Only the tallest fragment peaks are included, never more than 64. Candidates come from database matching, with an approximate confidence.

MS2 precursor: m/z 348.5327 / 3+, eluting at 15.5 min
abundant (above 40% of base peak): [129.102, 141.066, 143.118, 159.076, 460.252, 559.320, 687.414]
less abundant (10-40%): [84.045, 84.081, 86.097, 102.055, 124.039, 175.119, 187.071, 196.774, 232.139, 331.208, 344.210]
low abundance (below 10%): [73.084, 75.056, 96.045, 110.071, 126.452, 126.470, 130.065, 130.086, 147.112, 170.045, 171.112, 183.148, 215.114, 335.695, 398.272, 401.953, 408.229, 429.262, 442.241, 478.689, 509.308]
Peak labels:
175.119 y1 +R
232.139 y2 +G
331.208 y3 +V
460.252 y4 +E
559.320 y5 +V
687.414 y6 +K
344.210 y6^2+
429.262 y8^2+ +GI
187.071 b2 +GE
215.114 y2-NH3
442.241 y4-H2O
335.695 y6-NH3^2+
159.076 a2
143.118 internal-GI-CO
171.112 internal-GI
84.045 Imm-E-H2O
84.081 Imm-K-NH3
86.097 Imm-L/I
102.055 Imm-E
Candidates:
- GEGIKVEVGR (99%)
Precursor error: -0.8 ppm | Observed mass: 1042.576 Da

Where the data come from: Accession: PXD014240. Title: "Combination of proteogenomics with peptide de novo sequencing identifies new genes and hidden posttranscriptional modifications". The sample originates from Sordaria macrospora. Sample conditions: strain: R19027 (wild type); genotype: wild type; genome: PRJNA391581; material: mycelium; time: 7 days; medium: BMM liquid medium; method: trypsin digestion, pH 8. Proteins were cut into peptides with trypsin.